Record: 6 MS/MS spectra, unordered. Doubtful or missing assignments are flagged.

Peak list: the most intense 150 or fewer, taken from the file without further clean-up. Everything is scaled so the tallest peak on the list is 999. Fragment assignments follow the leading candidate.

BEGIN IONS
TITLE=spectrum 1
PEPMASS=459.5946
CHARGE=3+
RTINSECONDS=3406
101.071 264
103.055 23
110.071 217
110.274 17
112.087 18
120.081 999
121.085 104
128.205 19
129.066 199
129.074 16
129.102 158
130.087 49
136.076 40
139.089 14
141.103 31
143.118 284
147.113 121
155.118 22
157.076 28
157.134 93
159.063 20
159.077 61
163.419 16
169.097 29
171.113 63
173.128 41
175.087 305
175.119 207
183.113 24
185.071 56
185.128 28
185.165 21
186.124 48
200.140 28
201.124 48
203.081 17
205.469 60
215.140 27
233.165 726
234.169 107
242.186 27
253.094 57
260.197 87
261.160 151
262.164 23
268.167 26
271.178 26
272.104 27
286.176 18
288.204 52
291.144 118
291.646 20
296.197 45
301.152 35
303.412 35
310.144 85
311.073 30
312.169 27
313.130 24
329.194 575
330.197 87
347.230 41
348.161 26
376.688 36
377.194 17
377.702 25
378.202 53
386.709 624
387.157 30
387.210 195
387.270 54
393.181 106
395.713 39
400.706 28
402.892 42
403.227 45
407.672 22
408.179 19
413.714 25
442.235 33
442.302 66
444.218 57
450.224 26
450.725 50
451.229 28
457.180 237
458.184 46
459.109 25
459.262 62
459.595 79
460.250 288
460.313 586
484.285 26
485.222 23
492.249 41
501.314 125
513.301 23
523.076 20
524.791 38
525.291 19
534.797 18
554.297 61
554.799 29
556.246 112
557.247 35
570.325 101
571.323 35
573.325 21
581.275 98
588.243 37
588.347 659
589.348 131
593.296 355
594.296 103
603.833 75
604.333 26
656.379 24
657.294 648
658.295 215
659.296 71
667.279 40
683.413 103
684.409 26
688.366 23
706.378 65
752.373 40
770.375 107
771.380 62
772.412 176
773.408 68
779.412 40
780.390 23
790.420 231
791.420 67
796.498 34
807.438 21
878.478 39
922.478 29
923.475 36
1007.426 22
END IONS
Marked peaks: y1 = 175.119; y3 = 329.194; y4 = 444.218; y5 = 581.275; y5++ = 291.144; y7 = 807.438; y8 = 922.478; y9++ = 554.297; y10++ = 603.833; y10+++ = 402.892; b2 = 171.113; b5 = 570.325; b6 = 683.413; b7 = 796.498; b9++ = 524.791; b10++ = 573.325; y3-NH3 = 312.169; y7-NH3 = 790.420; y7-NH3++ = 395.713; a2 = 143.118; a3 = 242.186; p+++ = 459.595; int. IVK(cam)D = 513.301; immonium H = 110.071; immonium R-NH3 = 112.087; y5++ isotope = 291.646; y3 isotope = 330.197; y10+++ isotope = 403.227; b9++ isotope = 525.291; y9++ isotope = 554.799; y10++ isotope = 604.333; y7-NH3 isotope = 791.420
Suggested sequence: GIVK(cam)DIIHDPGR 65% or GIVKD(cam)IIHDPGR 5%

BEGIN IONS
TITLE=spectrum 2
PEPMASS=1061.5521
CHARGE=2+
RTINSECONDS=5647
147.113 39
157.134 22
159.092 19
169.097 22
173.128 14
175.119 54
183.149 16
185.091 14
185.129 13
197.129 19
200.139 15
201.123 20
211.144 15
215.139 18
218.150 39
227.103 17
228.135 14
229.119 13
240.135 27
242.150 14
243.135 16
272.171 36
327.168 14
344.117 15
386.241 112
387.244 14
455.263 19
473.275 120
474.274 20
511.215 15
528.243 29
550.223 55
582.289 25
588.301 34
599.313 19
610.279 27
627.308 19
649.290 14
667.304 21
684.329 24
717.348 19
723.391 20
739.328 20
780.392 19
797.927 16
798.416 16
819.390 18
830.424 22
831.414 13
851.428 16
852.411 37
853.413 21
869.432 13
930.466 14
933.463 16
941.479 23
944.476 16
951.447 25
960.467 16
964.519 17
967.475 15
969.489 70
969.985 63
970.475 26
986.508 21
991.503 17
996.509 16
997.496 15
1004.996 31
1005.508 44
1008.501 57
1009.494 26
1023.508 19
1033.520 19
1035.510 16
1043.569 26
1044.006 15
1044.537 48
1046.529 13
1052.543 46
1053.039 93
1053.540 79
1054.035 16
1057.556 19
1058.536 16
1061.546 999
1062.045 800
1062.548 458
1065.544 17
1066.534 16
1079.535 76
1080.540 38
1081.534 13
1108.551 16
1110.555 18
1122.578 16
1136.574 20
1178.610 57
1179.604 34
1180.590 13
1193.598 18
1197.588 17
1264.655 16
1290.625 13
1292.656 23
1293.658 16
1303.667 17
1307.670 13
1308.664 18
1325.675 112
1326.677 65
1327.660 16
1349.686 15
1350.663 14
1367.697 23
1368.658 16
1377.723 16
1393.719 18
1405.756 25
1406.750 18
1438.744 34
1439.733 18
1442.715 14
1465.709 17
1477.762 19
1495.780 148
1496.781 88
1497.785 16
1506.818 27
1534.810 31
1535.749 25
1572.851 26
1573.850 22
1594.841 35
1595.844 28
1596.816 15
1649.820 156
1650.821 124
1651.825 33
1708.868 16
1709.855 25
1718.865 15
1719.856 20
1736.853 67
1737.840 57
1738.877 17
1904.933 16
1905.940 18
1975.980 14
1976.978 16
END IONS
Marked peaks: none made
Suggested sequence: no reliable match

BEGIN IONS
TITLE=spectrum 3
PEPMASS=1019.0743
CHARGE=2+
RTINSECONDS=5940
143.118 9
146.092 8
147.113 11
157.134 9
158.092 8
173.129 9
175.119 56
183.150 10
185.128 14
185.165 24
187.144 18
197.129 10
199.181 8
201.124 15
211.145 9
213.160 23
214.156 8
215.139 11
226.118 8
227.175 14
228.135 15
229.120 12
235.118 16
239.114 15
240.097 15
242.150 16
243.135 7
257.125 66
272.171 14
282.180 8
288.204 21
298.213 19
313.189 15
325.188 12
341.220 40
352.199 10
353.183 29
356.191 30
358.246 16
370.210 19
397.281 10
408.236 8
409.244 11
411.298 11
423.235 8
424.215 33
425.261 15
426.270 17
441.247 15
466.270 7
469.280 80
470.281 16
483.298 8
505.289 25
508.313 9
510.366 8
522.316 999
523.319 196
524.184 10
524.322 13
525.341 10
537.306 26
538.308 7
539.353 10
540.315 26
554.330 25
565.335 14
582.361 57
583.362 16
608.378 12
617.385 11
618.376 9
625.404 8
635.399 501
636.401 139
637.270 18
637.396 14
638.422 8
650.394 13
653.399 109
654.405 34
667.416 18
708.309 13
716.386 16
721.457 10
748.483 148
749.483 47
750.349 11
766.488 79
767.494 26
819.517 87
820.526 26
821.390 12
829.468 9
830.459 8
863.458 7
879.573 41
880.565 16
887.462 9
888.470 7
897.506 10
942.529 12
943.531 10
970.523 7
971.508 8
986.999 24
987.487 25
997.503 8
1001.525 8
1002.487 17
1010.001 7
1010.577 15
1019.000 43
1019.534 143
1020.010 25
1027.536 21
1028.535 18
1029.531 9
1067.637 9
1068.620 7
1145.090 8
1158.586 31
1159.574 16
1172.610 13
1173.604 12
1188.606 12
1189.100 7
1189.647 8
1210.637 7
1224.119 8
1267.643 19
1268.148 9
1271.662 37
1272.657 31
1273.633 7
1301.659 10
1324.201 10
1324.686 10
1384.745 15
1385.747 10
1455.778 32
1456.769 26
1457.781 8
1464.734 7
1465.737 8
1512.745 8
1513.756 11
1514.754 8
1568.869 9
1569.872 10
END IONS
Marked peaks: y1 = 175.119; y2 = 288.204; y3 = 425.261; y4 = 522.316; y5 = 635.399; y6 = 748.483; y7 = 819.517; y8 = 970.523; y9 = 1027.536; y10 = 1158.586; y11 = 1271.662; y12 = 1384.745; y13 = 1455.778; y14 = 1568.869; b2 = 213.160; b3 = 341.220; b4 = 469.280; b5 = 582.361; b6 = 653.399; b7 = 766.488; b8 = 879.573; b10 = 1067.637; y1-NH3 = 158.092; y3-NH3 = 408.236; y4-NH3 = 505.289; y5-NH3 = 618.376; b5-NH3 = 565.335; a2 = 185.165; a6 = 625.404; int. IA-CO = 157.134; int. LP-CO = 183.150; int. IA = 185.128; int. IL-CO = 199.181; int. LP = 211.145; int. QI-CO = 214.156; int. IL = 227.175; int. VQ = 228.135; int. PH = 235.118; int. QI = 242.150; int. QQ = 257.125; int. IAI = 298.213; int. QIA = 313.189; int. VQQ = 356.191; int. QQI = 370.210; int. IAIL = 411.298; int. QIAI = 426.270; int. QQIA = 441.247; b4 isotope = 470.281; y4 isotope = 523.319; y4 2nd isotope = 524.322; b5 isotope = 583.362; y5 isotope = 636.401; b6 isotope = 654.405; y6 isotope = 749.483; b7 isotope = 767.494; y7 isotope = 820.526; y9 isotope = 1028.535; y9 2nd isotope = 1029.531; y11 isotope = 1272.657; y12 isotope = 1385.747; y13 isotope = 1456.769; y13 2nd isotope = 1457.781; y14 isotope = 1569.872
Suggested sequence: IVQQIAILMGC(triox)AILPHLR 85%
PTMs: trioxidation on C11
Theoretical neutral mass: 2036.1275 Da
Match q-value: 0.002

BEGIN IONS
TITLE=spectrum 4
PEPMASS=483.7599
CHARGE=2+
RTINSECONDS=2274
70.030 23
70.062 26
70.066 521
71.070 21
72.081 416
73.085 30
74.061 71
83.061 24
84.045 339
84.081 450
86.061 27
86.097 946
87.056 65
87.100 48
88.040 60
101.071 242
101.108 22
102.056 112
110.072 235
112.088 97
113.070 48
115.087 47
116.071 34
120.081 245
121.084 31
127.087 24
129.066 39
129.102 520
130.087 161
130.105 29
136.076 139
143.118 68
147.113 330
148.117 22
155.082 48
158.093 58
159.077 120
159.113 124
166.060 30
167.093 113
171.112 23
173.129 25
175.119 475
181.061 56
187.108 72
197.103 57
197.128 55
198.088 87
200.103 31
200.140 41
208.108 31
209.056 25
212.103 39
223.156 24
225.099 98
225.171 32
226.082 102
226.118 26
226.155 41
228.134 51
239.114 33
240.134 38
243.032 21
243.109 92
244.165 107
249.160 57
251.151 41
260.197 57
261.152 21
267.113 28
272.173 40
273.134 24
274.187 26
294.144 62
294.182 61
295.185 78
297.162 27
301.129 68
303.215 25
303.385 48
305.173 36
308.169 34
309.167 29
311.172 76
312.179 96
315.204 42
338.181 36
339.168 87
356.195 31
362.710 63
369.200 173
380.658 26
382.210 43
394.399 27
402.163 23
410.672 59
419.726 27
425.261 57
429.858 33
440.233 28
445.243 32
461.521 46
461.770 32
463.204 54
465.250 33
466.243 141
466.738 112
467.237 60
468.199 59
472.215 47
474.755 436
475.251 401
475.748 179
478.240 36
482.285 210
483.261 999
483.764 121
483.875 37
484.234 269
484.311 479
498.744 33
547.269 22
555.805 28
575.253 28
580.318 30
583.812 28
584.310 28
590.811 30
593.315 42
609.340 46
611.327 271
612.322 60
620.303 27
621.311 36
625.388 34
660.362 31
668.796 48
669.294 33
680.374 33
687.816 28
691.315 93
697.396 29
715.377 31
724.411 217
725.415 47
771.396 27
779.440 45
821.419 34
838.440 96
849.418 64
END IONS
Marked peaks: y1 = 175.119; y2 = 312.179; y3 = 425.261; y4 = 611.327; y5 = 724.411; y5++ = 362.710; y6++ = 419.726; b2 = 243.109; b3 = 356.195; y1-NH3 = 158.093; y4-H2O = 593.315; y4-H2O++ = 297.162; y6-NH3 = 821.419; b2-H2O = 225.099; b2-NH3 = 226.082; b3-H2O = 338.181; b3-NH3 = 339.168; a1 = 101.071; p-H2O++ = 474.755; p-NH3++ = 475.251; p++ = 483.764; immonium Q-NH3 = 84.045; immonium L/I = 86.097; immonium N = 87.056; immonium H = 110.072; immonium R-NH3 = 112.088; immonium L/I isotope = 87.100; p-NH3++ isotope = 475.748; y5 isotope = 725.415
Suggested sequence: QNLE(cam)IHR 45% or QNLEIH(cam)R 30%

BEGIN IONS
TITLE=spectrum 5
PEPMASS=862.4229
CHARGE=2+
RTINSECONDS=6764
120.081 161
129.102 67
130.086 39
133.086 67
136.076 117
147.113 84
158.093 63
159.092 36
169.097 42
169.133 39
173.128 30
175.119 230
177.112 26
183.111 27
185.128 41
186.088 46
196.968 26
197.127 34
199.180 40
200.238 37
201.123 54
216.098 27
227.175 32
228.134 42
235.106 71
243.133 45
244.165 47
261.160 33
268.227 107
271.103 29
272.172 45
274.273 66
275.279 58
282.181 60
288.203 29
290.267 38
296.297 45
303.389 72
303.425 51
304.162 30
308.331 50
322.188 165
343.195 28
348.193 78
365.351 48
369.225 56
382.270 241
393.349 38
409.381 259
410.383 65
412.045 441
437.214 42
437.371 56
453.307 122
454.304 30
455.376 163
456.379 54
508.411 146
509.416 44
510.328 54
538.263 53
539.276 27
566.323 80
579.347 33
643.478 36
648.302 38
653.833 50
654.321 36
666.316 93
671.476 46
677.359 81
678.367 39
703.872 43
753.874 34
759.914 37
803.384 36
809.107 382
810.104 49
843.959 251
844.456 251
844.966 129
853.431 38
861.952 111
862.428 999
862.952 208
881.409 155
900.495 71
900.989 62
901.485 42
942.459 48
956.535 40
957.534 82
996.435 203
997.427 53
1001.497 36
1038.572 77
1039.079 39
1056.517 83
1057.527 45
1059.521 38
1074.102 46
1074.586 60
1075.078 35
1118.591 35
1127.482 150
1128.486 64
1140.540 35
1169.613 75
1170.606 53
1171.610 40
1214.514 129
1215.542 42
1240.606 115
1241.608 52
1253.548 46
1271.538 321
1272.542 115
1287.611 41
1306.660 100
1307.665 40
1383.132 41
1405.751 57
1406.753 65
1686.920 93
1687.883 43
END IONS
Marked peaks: y1 = 175.119; y2 = 322.188; y3 = 437.214; y4 = 538.263; y5 = 666.316; y7 = 881.409; y8 = 996.435; y9 = 1127.482; y10 = 1214.514; y11 = 1271.538; b1 = 268.227; b2 = 382.270; b3 = 453.307; b4 = 510.328; b11 = 1287.611; y1-NH3 = 158.093; y5-H2O = 648.302; b5-H2O = 579.347; int. AGS = 216.098; immonium F = 120.081; y9 isotope = 1128.486; y11 isotope = 1272.542
Suggested sequence: (myr)-GNAGSMDSQQTDFR 90%
PTMs: myristoylation on the N-terminus
Theoretical neutral mass: 1722.8247 Da

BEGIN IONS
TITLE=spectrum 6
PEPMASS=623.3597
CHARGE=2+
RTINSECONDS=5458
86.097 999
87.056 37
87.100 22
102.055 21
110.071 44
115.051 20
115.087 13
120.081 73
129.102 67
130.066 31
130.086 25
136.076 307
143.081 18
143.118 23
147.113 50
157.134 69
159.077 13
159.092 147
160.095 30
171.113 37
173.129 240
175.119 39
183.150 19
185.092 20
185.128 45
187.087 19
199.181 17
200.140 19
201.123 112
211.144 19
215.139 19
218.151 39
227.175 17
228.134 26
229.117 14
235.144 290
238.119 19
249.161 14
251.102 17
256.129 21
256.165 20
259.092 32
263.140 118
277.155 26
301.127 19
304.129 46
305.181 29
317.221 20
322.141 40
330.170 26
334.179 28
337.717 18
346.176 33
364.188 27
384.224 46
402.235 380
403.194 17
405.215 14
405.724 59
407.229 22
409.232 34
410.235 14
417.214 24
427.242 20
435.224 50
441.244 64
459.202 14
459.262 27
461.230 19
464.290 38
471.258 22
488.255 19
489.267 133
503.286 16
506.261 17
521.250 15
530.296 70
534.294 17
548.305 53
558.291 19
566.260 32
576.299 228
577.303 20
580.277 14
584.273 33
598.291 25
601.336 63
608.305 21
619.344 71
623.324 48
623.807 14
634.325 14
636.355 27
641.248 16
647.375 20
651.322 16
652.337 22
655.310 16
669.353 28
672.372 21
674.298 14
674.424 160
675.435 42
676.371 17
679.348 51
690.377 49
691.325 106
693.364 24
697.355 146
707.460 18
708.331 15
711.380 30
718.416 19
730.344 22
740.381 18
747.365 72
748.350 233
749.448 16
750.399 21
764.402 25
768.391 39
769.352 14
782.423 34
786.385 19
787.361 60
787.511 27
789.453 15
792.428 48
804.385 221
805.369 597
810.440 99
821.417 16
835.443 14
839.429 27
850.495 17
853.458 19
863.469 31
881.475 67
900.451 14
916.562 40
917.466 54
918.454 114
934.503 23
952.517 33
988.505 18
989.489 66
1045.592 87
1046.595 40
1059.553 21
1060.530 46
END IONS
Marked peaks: y1 = 147.113; y3 = 317.221; y4 = 464.290; y6 = 674.424; y6++ = 337.717; y7 = 787.511; y8 = 916.562; y9 = 1045.592; b2 = 201.123; b3 = 330.170; b4 = 459.202; b6 = 669.353; b7 = 782.423; y1-H2O = 129.102; y1-NH3 = 130.086; a2 = 173.129; immonium L/I = 86.097; immonium E = 102.055; immonium F = 120.081; immonium L/I isotope = 87.100; y9 isotope = 1046.595
Suggested sequence: SIEEIPIFGLK 85%
PTMs: none
Theoretical neutral mass: 1244.7016 Da
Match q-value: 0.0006

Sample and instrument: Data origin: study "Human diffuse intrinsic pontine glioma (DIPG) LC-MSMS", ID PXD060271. organism=Homo sapiens. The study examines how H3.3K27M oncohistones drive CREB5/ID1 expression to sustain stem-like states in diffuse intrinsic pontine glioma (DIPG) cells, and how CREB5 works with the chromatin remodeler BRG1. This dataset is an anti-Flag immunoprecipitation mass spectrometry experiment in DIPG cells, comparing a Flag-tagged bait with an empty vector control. The protease here was trypsin. How were the spectra acquired? On Q Exactive HF, using HCD.